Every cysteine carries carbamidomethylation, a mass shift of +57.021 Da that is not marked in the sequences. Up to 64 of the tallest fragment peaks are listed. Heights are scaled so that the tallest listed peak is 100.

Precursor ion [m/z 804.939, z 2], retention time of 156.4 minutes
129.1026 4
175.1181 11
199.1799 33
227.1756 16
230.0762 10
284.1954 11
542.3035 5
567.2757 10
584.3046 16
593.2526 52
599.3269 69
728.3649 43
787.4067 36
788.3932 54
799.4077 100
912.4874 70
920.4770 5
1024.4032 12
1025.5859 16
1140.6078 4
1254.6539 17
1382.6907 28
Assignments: 175.1181 [y1 +R] | 542.3035 [y6] | 599.3269 [y7 +G] | 728.3649 [y8 +E] | 799.4077 [y9 +A] | 912.4874 [y10 +L] | 1025.5859 [y11 +L] | 1140.6078 [y12 +D] | 1254.6539 [y13 +N] | 1382.6907 [y15 +GA] | 227.1756 [b2 +LL] | 284.1954 [b3 +G] | 584.3046 [b6 +AND] | 567.2757 [b6-NH3] | 199.1799 [a2] | 230.0762 [internal-ND]
Possible identities:
- LLGANDLLAEGPAGAAR [near certain]
Modifications: none
Molecular formula: C69H117N21O23
Protein match: Glutamate racemase (murI, Q88PW2)
Position in protein: 220-236
Neutral mass: 1607.863 Da

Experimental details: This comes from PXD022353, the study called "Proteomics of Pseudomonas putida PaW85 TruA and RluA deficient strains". Sample origin: Pseudomonas putida KT2440. Conditions of this sample: strain: PaW85 (KT2440 isogenic); material: whole cells; genotype: wild type; medium: M9 glucose + casamino acids; time: mid-log phase. Protein cleavage by trypsin. Spectrometer: LTQ Orbitrap XL.